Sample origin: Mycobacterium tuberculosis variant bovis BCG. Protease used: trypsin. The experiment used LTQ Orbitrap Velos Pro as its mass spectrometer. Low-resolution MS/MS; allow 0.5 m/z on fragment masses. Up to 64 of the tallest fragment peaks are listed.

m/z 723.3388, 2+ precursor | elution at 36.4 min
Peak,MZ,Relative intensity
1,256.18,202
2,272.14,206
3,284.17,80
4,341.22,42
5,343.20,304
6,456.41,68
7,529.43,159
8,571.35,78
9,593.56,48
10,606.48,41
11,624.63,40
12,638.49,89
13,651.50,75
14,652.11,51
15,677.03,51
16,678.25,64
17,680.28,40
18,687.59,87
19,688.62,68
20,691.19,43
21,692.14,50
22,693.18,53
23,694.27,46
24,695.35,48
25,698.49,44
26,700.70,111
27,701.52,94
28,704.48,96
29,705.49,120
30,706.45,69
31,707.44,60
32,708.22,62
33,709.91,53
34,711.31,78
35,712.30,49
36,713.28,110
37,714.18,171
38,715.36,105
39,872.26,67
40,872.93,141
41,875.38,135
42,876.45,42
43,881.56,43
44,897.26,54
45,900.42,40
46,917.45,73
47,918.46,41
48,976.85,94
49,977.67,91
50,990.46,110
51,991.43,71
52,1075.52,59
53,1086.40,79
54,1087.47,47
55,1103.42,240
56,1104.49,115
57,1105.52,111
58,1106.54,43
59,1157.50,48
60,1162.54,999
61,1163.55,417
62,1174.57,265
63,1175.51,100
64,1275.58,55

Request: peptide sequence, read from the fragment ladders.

From precursor m/z 723.3388 and charge 2+, the neutral mass comes to 1444.663 Da.

The y ions, taken from the C-terminus, build up from water plus a proton (19.018):
y2 272.14: +253.12 = tentatively P + R, order unknown
y3 343.20: +71.06 = A
y4 529.43: +186.23 = W
y5 715.36: +185.93 = W
y6 875.38: +160.02 = C(+57.02)
y7 990.46: +115.08 = D
y9 1162.54: +172.08 = tentatively A + T, or D + G, order unknown
y10 1275.58: +113.04 = L/I
Intact peptide (MH+) less the final y ion: 170.09 = L/I with the terminal +57.02

The b ladder begins at 1.007 (a proton) and is read from the N-terminus:
b2 284.17: +283.16 = tentatively P + W, order unknown
b3 341.22: +57.05 = G
b5 571.35: +230.13 = tentatively D + D, or E + T, or M + V, order unknown
b7 917.45: +346.10 = tentatively C(+57.02) + W, order unknown
b8 1103.42: +185.97 = W
b9 1174.57: +71.15 = A
Spacing between the final b ion and MH+ minus water: 253.09 = tentatively P + R, order unknown

b 341.22 plus y 990.46 differs from the neutral mass plus two protons by 115.00 = D

The steps fix [+57.0215]-LLGDDC[+57.0215]WWA(253.12 Da), where a mass stands for residues that they leave open. L = Leu or Ile.

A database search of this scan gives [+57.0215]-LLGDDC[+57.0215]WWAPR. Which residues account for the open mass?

253.12: PR, 253.154 by calculation
The peptide's calculated mass is 1444.656 Da.

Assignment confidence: 0.85
Matched peaks:
272.14 → y2 +PR
343.20 → y3 +A
529.43 → y4 +W
715.36 → y5 +W
875.38 → y6 +C[+57.0215]
990.46 → y7 +D
1162.54 → y9 +GD
1275.58 → y10 +L
638.49 → y10++
284.17 → b2 +[+57.0215]-LL
341.22 → b3 +G
571.35 → b5 +DD
917.45 → b7 +C[+57.0215]W
1103.42 → b8 +W
1174.57 → b9 +A
713.28 → b6-H2O
256.18 → a2
1075.52 → a8
714.18 → precursor-H2O++
876.45 → y6 13C
918.46 → b7 13C
991.43 → y7 13C
1104.49 → b8 13C
1163.55 → y9 13C
1175.51 → b9 13C